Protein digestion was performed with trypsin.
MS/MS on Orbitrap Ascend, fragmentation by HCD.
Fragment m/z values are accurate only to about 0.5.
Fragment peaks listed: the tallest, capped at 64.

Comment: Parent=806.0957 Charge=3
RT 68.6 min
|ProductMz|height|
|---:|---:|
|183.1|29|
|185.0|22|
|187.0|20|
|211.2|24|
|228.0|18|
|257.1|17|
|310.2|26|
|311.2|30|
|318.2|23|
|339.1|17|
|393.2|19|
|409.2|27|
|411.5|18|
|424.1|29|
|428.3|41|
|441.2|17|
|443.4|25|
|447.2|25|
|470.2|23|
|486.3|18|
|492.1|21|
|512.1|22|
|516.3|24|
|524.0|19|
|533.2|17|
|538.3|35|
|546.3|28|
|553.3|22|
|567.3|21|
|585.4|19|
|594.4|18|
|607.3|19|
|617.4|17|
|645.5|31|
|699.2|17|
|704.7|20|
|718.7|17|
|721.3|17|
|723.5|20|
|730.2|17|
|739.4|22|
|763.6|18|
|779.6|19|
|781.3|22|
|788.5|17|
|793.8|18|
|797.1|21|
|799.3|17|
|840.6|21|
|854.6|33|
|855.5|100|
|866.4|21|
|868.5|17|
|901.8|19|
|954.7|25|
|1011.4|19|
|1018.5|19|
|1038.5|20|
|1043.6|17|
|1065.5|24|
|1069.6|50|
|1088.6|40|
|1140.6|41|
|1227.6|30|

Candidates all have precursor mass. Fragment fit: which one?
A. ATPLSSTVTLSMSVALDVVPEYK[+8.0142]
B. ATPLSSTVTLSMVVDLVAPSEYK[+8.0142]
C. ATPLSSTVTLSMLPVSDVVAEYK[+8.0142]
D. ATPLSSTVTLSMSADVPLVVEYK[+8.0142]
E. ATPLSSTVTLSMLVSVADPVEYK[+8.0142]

D, which is ATPLSSTVTLSMSADVPLVVEYK[+8.0142]. b and y ions matched in the spectrum: 8 for A, 6 for B, 7 for C, 13 for D and 7 for E.

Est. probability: 0.99
Explained peaks:
y2+	318.2
y7++	428.3
y3+	447.2
b5+	470.2
y4+	546.3
y5+	645.5
y13++	723.5
b8-H2O+	739.4
b16++	781.3
y7+	855.5
y8+	954.7
y9+	1069.6
y10+	1140.6
y11+	1227.6